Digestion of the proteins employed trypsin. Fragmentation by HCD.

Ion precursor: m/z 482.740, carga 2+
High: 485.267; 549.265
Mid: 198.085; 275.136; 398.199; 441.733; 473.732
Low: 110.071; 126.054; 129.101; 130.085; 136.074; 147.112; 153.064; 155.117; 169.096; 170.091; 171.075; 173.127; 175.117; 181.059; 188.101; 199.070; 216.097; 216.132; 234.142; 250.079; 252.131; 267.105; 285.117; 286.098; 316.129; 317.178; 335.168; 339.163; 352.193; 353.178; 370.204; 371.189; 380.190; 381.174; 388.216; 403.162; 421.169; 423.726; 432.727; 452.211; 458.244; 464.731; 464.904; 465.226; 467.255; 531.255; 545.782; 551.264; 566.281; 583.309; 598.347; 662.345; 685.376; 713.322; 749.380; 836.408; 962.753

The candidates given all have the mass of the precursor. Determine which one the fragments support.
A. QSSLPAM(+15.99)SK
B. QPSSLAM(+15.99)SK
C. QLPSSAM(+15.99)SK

Answer: A (QSSLPAM(+15.99)SK).

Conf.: 99%
Annotated peaks: {"129.10": "y1-18", "130.09": "y1-17", "147.11": "y1", "169.10": "internal-PA", "188.10": "a2", "198.09": "b2-18", "199.07": "b2-17", "216.10": "b2", "216.13": "y2-18", "234.14": "y2", "275.14": "y5^2", "285.12": "b3-18", "286.10": "b3-17", "316.13": "internal-PAM(+15.99)", "317.18": "y3-64", "381.17": "y3", "388.22": "y4-64", "398.20": "b4-18", "403.16": "internal-PAM(+15.99)S", "452.21": "y4", "473.73": "precursor-18^2", "485.27": "y5-64", "531.26": "y5-18", "549.27": "y5", "566.28": "b6-18", "598.35": "y6-64", "662.35": "y6", "685.38": "y7-64", "713.32": "b7-18", "749.38": "y7", "836.41": "y8"}